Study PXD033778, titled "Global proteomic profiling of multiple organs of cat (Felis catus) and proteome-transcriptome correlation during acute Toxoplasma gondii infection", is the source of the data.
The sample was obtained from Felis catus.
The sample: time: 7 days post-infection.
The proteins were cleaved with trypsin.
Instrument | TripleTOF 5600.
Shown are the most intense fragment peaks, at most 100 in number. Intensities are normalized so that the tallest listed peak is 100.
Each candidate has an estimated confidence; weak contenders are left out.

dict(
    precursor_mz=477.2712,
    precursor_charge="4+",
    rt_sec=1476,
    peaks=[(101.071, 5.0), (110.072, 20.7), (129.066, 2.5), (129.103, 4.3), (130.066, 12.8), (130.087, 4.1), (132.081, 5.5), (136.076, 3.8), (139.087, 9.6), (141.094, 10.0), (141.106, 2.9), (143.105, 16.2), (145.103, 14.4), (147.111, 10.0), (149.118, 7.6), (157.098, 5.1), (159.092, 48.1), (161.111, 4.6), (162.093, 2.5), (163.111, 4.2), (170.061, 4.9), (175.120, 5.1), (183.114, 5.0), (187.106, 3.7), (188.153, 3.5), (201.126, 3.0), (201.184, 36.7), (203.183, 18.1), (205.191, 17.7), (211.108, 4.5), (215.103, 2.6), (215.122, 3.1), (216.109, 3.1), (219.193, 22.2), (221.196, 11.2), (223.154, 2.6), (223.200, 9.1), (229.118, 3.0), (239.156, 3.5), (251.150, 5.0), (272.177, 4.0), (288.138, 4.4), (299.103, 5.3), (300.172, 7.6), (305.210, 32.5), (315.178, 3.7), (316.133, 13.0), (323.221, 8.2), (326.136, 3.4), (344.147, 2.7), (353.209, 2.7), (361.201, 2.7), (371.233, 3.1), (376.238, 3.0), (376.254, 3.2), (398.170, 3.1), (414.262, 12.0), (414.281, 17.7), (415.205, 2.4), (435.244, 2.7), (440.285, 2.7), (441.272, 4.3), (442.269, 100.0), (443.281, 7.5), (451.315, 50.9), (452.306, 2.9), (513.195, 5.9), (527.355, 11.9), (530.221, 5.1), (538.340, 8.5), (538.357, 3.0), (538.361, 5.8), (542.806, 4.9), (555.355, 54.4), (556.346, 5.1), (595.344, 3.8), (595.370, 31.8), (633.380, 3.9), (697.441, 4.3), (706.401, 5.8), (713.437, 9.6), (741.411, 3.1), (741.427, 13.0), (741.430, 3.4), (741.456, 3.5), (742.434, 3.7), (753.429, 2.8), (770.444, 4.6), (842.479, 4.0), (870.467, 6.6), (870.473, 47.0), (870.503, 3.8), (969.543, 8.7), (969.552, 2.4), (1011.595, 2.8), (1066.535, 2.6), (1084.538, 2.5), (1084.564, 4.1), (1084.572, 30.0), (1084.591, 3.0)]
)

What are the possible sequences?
{"(+304.21)-HLWEVDVQGSK(+304.21)": "secure"}

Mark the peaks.
  101.071 Q immonium
  110.072 H immonium
  159.092 W immonium
  187.106 internal VD-CO
  211.108 internal EV-H2O
  215.103 internal VD
  229.118 internal EV
  272.177 internal LW-CO
  300.172 internal LW
  305.210 cleaved tag
  326.136 internal EVD-H2O
  344.147 internal EVD
  353.209 y4-H2O(2+)
  414.281 a1
  442.269 b1
  451.315 y1
  527.355 a2
  530.221 internal WEVD
  538.357 y2
  555.355 b2
  595.370 y3
  706.401 y4-NH3
  713.437 a3
  741.430 b3
  842.479 a4
  870.473 b4
  969.543 b5
  1084.572 b6

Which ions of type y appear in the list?
y1, y2 and y3.

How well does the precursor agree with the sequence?
The expected m/z is 477.2715, making the error -0.7 ppm.